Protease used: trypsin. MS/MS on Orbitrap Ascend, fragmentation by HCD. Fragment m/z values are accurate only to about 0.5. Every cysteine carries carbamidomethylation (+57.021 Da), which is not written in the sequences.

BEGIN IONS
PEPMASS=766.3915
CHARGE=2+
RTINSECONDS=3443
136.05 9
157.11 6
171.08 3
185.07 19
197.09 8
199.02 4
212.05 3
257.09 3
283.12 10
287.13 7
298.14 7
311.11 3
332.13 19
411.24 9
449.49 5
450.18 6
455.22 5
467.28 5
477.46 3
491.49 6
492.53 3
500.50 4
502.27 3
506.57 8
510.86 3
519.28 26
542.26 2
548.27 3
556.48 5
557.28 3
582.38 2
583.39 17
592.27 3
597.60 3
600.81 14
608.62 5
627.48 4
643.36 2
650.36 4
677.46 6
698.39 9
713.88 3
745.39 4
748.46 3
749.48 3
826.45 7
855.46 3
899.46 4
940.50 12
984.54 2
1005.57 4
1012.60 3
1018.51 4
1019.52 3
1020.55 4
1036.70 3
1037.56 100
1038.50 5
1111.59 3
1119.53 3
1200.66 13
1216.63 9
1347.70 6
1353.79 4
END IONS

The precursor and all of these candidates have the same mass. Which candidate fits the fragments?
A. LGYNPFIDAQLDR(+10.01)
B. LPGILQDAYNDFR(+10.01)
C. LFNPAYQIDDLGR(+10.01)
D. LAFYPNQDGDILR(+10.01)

(D)
Series b and y, matched ions: 4 for A, 7 for B, 4 for C and 14 for D.

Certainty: 99%
Fragment annotation:
* 1037.56 = y9
* 519.28 = y9^2
* 185.07 = y1 or b2
* 332.13 = b3
* 583.39 = y5
* 600.81 = y10^2
* 1200.66 = y10
* 940.50 = y8
* 698.39 = y6
* 136.05 = immonium Y
* 1216.63 = b11-H2O
* 411.24 = y3
* 826.45 = y7
* 298.14 = y2
* 157.11 = a2
* 467.28 = a4
* 1038.50 = y9 iso1
* 1020.55 = y9-NH3
* 592.27 = b5